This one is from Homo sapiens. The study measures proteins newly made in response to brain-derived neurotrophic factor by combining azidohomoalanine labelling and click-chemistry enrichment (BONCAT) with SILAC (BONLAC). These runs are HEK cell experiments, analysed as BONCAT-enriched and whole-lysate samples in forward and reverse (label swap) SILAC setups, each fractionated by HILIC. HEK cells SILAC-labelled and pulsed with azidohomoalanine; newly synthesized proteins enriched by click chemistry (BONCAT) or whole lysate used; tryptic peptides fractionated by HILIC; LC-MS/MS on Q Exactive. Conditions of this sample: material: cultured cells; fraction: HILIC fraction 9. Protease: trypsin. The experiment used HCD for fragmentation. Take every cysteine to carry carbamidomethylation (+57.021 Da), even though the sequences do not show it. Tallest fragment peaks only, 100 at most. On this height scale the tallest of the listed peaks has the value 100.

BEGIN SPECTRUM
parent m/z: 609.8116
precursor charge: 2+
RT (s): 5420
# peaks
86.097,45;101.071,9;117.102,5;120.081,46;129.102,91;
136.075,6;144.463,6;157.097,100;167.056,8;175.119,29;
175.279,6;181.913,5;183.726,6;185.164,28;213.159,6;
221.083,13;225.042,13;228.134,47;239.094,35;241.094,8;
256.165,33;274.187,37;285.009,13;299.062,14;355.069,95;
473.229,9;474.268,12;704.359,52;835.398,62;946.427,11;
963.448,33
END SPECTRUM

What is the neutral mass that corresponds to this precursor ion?
Neutral mass: 1217.609 Da; formula: (m/z − 1.00728) × 2.

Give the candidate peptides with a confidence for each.
(+43.01)-IVQMTEAEVR
Assignment confidence: secure
Competing matches: none

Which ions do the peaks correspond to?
{"y1": 175.119, "y2": 274.187, "y4": 474.268, "y6": 704.359, "y7": 835.398, "y8": 963.448, "b1": 157.097, "b2": 256.165, "y8-NH3": 946.427, "y8-H2O^2": 473.229, "a1": 129.102, "VQ internal": 228.134, "immonium L/I": 86.097, "immonium Q": 101.071}

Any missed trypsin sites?
It has none.

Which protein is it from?
Serine/threonine-protein phosphatase PP1-beta catalytic subunit (PPP1CB, P62140), residues 26 to 35.